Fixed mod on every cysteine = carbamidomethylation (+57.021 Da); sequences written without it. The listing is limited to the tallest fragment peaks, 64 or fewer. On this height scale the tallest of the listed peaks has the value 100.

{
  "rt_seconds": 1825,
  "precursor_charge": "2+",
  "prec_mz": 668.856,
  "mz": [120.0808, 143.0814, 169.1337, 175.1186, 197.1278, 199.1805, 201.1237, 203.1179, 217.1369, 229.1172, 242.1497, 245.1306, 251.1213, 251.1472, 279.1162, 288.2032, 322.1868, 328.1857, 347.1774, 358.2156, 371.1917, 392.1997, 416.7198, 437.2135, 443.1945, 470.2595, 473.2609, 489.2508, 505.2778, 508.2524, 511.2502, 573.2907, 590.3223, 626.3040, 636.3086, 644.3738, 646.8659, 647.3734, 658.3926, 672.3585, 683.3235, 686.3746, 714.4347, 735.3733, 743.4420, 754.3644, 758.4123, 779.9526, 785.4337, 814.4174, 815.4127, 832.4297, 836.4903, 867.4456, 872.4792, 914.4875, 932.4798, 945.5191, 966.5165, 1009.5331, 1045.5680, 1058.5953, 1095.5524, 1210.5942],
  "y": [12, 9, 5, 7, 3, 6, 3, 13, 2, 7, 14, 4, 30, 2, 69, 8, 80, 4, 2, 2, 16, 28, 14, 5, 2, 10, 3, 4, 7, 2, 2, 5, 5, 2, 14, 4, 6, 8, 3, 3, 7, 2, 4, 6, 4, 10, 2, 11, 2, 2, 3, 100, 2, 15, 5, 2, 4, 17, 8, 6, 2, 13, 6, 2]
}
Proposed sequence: FMILPVGAAN(deam)FR 99%
PTMs: deamidation on N10
Cleavages seen: 9 of 11
Source protein: Alpha-enolase (ENO1, P06733)
Organism: Homo sapiens
Measured neutral mass: 1335.697 Da
Residues whose order the peaks leave open: F1-M2, G7-A8
Assignments: 120.0808 imm F, 143.0814 internal AA, 169.1337 internal PV-CO, 175.1186 y1, 197.1278 internal PV, 217.1369 internal MI-CO, 245.1306 internal MI, 251.1213 a2, 279.1162 b2, 322.1868 y2, 358.2156 internal MIL, 392.1997 b3, 416.7198 y8++, 437.2135 y3, 473.2609 y9++, 505.2778 b4, 508.2524 y4, 511.2502 internal PVGAAN(deam), 636.3086 y6, 735.3733 y7, 815.4127 y8-NH3, 832.4297 y8, 945.5191 y9, 1058.5953 y10

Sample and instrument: Species: Homo sapiens. Sample details: run type: fraction series; strain: HEK293; material: cells; fraction: 12. The method of fragmentation was HCD.